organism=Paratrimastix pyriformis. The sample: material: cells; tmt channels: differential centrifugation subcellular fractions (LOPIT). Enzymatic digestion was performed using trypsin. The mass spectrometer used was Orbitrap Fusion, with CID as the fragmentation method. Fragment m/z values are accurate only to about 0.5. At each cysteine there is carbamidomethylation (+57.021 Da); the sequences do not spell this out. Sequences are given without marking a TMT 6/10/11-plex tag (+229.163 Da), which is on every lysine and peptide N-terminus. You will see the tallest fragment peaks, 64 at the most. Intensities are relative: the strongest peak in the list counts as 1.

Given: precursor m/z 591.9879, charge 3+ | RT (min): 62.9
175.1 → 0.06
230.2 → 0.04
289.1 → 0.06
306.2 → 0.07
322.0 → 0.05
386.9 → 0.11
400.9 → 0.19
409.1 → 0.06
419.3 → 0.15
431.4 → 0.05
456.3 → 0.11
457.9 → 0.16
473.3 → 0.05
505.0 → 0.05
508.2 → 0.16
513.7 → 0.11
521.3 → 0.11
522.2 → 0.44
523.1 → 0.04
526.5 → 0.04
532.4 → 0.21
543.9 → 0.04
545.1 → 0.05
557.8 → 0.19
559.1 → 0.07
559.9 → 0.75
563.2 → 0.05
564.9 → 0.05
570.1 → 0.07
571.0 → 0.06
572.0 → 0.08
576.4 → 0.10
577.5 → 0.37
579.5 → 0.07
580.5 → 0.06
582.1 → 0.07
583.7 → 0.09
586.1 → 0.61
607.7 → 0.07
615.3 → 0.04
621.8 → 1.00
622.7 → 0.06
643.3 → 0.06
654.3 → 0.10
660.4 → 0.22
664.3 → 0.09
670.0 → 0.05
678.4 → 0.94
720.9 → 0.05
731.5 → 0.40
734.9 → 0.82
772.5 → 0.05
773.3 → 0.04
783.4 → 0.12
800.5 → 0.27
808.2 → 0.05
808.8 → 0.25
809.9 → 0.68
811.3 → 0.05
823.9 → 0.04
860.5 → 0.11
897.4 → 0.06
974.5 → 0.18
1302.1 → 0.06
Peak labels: y1 +R at 175.1; y2 +M at 306.2; y3 +L at 419.3; y4 +I at 532.4; y5 +Q at 660.4; y6 +A at 731.5; y7 +E at 860.5; y8 +N at 974.5; b2 +SR at 473.3; b5++ +PTE at 400.9; b6++ +N at 457.9; b7++ +E at 522.2; b8++ +A at 557.8; b9++ +Q at 621.8; b10++ +I at 678.4; b11++ +L at 734.9; b2-NH3 at 456.3; b4-NH3 at 654.3; b5-NH3 at 783.4; a5 at 772.5; b7-NH3++ or b7-H2O++ at 513.7; b5 or b12++ at 800.5; precursor-H2O+++ at 586.1
ID: SRPTENEAQILMR
Chance of being right: 99%
Precursor error: +0.7 ppm
Matched intensity: 60%
Bond coverage: 9 of 12
Source protein: Dynein heavy chain 8 (PAPYR_5947, A0ABQ8ULL9)
Measured neutral mass: 1772.942 Da
Residues whose order the peaks leave open: S1-R2, P3-E5